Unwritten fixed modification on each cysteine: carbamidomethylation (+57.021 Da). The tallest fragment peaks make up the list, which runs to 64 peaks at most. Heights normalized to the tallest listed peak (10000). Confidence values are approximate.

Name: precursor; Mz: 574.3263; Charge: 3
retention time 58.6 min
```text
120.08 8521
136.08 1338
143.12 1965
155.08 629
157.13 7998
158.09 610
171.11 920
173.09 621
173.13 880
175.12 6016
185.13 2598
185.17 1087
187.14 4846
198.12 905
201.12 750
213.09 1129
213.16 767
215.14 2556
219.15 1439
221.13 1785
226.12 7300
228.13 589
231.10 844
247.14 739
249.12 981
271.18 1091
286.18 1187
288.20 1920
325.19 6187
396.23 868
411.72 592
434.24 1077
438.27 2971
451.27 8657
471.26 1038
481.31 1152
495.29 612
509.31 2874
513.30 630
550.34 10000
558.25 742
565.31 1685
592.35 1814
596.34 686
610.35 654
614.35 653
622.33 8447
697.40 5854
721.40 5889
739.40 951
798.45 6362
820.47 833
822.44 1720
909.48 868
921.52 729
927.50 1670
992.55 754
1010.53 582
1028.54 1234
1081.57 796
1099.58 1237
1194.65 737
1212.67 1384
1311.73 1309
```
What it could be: {"ALPQVLATETFVYLR": 0.99}
Precursor error: +0.6 ppm
Explained intensity: 71%
Bond coverage: 12 of 14
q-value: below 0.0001
Protein match: Transcriptional regulatory protein (FRAAL6025, Q0RD25)
Position in protein: 137-151
Protein's organism: Frankia alni
Neutral mass: 1719.957 Da
Order taken from the database: A1-L2, P3-Q4
Assigned peaks:
immonium F	120.08
immonium Y	136.08
internal AT-18	155.08
a(2)	157.13
y(1)-17	158.09
internal AT	173.09
y(1)	175.12
b(2)	185.13
internal VL-28	185.17
internal PQ-28	198.12
internal TE-18	213.09
internal VL	213.16
internal FV-28	219.15
internal TF-28	221.13
internal PQ	226.12
internal QV	228.13
internal TE	231.10
internal FV	247.14
internal TF	249.12
y(2)-17	271.18
y(2)	288.20
internal PQV	325.19
y(3)-17	434.24
internal LPQV	438.27
y(3)	451.27
a(5)	481.31
b(5)	509.31
y(4)	550.34
y(5)	697.40
y(6)	798.45
y(7)-18	909.48
y(7)	927.50
y(8)-18	1010.53
y(8)	1028.54
y(9)-18	1081.57
y(9)	1099.58
y(10)-18	1194.65
y(10)	1212.67
y(11)	1311.73
Likely also present: TLAVQTLATVVGGSFVR/3 at m/z 573.66, with b(2) 215.14, b(3) 286.18, b(5) 513.30, y(5) 565.31, b(6) 614.35, y(6) 622.33, y(7) 721.40, y(8) 820.47, y(9) 921.52, y(10) 992.55

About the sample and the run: The sample comes from Frankia alni ACN14a. Sample conditions: strain: ACN14a. Peptides were produced with trypsin as the protease. Instrument of acquisition: Q Exactive.